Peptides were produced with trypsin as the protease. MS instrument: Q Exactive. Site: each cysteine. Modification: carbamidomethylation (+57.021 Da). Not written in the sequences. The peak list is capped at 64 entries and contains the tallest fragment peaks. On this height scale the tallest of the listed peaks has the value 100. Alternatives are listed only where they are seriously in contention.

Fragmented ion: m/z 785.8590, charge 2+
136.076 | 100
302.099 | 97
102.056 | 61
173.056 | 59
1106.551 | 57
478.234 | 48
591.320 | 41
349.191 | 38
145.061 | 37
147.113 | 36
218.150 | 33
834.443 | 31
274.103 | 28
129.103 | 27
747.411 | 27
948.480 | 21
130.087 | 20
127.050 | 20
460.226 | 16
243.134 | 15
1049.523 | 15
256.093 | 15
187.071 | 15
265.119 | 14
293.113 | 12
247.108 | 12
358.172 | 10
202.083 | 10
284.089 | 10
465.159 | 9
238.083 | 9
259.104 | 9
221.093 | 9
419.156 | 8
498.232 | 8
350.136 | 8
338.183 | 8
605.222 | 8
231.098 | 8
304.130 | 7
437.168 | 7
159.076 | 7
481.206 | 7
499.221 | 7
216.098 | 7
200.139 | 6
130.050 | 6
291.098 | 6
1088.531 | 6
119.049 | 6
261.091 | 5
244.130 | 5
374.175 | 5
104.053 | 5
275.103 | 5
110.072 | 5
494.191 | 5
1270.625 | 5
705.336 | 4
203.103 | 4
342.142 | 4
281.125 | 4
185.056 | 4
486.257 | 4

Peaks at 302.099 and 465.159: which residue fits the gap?
The spacing comes out at 163.060. That corresponds to tyrosine (Y), residue mass 163.063.

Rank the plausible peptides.
N(deam)GEYGTNSGVIEMAK
P(correct): 0.98

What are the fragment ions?
147.113 is y1; 218.150 is y2; 349.191 is y3; 478.234 is y4; 591.320 is y5; 747.411 is y7; 834.443 is y8; 948.480 is y9; 1049.523 is y10; 1106.551 is y11; 173.056 is b2; 302.099 is b3; 465.159 is b4; 129.103 is y1-H2O; 130.087 is y1-NH3; 200.139 is y2-H2O; 460.226 is y4-H2O; 1088.531 is y11-H2O; 284.089 is b3-H2O; 605.222 is b6-H2O; 145.061 is a2; 274.103 is a3; 437.168 is a4; 159.076 is int. GT; 187.071 is int. GE; 202.083 is int. NS; 216.098 is int. TN; 221.093 is int. YG; 243.134 is int. IE; 244.130 is int. SGV; 259.104 is int. NSG; 261.091 is int. EM; 265.119 is int. EY-CO; 275.103 is int. EY-H2O; 293.113 is int. EY; 350.136 is int. GEY; 358.172 is int. NSGV; 374.175 is int. IEM; 102.056 is immonium E; 104.053 is immonium M; 136.076 is immonium Y